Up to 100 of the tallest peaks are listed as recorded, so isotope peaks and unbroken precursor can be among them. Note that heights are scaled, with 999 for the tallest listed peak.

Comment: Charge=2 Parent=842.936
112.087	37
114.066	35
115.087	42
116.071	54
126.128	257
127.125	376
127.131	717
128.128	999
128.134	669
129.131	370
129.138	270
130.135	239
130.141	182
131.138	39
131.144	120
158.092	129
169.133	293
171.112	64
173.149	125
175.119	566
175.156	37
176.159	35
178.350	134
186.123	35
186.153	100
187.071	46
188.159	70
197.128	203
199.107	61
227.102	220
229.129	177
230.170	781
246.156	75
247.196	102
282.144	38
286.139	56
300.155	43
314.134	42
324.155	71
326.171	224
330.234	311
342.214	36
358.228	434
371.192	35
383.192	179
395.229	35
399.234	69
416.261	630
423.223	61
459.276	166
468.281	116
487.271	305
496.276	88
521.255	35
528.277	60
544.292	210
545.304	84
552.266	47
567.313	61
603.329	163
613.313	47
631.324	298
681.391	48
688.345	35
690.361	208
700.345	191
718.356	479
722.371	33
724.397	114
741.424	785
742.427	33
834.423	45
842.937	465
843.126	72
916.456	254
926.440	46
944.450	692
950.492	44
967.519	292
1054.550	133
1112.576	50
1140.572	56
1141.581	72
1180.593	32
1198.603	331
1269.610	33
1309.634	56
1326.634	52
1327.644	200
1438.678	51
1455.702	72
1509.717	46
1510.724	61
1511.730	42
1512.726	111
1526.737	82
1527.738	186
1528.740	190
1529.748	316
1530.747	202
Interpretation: [TMT6plex]-QEGSSPEPVEGLAR (confidence 0.99)
PTMs: a TMT 6/10/11-plex tag on the N-terminus; Molecular formula: C68[13C]4H118N19[15N]O26; Calculated monoisotopic mass: 1683.8631 Da; Bond coverage: 11 of 13; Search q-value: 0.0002; Precursor neutral mass: 1683.857 Da; Order not shown by the fragments: P6-E7, P8-V9
Assigned peaks:
- 112.087: R-NH3 immonium
- 126.128: tag reporter
- 127.125: tag reporter
- 127.131: tag reporter
- 128.128: tag reporter
- 128.134: tag reporter
- 129.131: tag reporter
- 129.138: tag reporter
- 130.135: tag reporter
- 130.141: tag reporter
- 131.138: tag reporter
- 131.144: tag reporter
- 158.092: y(1)-NH3
- 169.133: PV-CO internal
- 171.112: GL internal
- 175.119: y(1)
- 187.071: EG internal
- 197.128: PV internal
- 199.107: PE-CO internal
- 227.102: PE internal
- 229.129: y(2)-NH3
- 230.170: whole tag
- 246.156: y(2)
- 282.144: EGL-H2O internal
- 286.139: VEG internal
- 300.155: EGL internal
- 314.134: SPE internal
- 324.155: PEP internal
- 326.171: EPV internal
- 330.234: a(1)
- 342.214: y(3)-NH3
- 358.228: b(1)
- 371.192: EGLA internal
- 383.192: PVEG internal
- 399.234: y(4)-NH3
- 416.261: y(4)
- 423.223: PEPV internal
- 459.276: a(2)
- 487.271: b(2)
- 496.276: PVEGL internal
- 528.277: y(5)-NH3
- 544.292: b(3)
- 545.304: y(5)
- 552.266: PEPVE internal
- 567.313: PVEGLA internal
- 603.329: a(4)
- 613.313: b(4)-H2O
- 631.324: b(4)
- 690.361: a(5)
- 700.345: b(5)-H2O
- 718.356: b(5)
- 724.397: y(7)-NH3
- 741.424: y(7)
- 742.427: y(7) isotope
- 834.423: parent-NH3 2+
- 842.937: parent 2+
- 916.456: a(7)
- 926.440: b(7)-H2O
- 944.450: b(7)
- 950.492: y(9)-NH3
- 967.519: y(9)
- 1054.550: y(10)
- 1112.576: a(9)
- 1140.572: b(9)
- 1141.581: y(11)
- 1180.593: y(12)-H2O
- 1198.603: y(12)
- 1269.610: b(10)
- 1326.634: b(11)
- 1327.644: y(13)

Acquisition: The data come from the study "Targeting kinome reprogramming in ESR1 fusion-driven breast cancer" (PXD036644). Species in the dataset: Homo sapiens and Mus musculus. The sample: material: patient-derived xenograft tumor; clinical group: ER-positive breast cancer; fraction: 05. Enzyme: trypsin. These are HCD spectra acquired on LTQ Orbitrap.